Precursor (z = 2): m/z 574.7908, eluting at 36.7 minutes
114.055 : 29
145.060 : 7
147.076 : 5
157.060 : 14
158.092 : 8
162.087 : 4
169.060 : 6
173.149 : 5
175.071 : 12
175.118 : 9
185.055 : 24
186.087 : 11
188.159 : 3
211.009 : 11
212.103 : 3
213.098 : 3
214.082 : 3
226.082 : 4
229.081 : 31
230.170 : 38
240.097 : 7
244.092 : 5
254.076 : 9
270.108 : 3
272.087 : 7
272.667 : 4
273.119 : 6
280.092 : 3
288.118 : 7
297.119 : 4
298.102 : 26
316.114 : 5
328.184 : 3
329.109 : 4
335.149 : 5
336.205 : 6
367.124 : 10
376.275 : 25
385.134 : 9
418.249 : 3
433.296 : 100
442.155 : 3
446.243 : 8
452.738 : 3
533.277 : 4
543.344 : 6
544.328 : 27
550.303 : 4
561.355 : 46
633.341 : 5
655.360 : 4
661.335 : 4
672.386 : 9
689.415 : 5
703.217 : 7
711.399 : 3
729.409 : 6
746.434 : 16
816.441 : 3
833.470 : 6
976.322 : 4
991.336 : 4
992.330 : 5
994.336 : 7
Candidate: [Acetyl]-ADSSGQQGK[TMT6plex] [secure]
Modified residues: acetylation on the N-terminus and a TMT 6/10/11-plex tag on K9 | Molecular formula: C43[13C]4H78N13[15N]O19 | Calculated monoisotopic mass: 1147.5672 Da | Matched intensity: 68% | Cleavages seen: 8 of 8 | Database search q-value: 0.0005 | From protein: Cysteine--tRNA ligase, cytoplasmic (CARS1, P49589) | Protein positions: 2-10
What each peak is: 114.055 b1, 145.060 internal SG, 147.076 internal SS-CO, 157.060 internal SS-H2O, 158.092 internal GQ-CO, 175.071 internal SS, 186.087 internal GQ, 229.081 b2, 230.170 tag ion, 273.119 internal SGQ, 288.118 a3, 298.102 b3-H2O, 316.114 b3, 376.275 y1, 385.134 b4-H2O, 433.296 y2, 442.155 b5-H2O, 543.344 y3-H2O, 544.328 y3-NH3, 561.355 y3, 672.386 y4-NH3, 689.415 y4, 729.409 y5-NH3, 746.434 y5, 816.441 y6-NH3, 833.470 y6

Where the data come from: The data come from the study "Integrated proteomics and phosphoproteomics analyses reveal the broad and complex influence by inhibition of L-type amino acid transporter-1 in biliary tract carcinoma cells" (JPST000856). Material from Homo sapiens was analysed. Sample details: strain: KKU-055; material: biliary tract cancer cells; extract: whole proteome. Digest: trypsin. These spectra were measured on Q Exactive.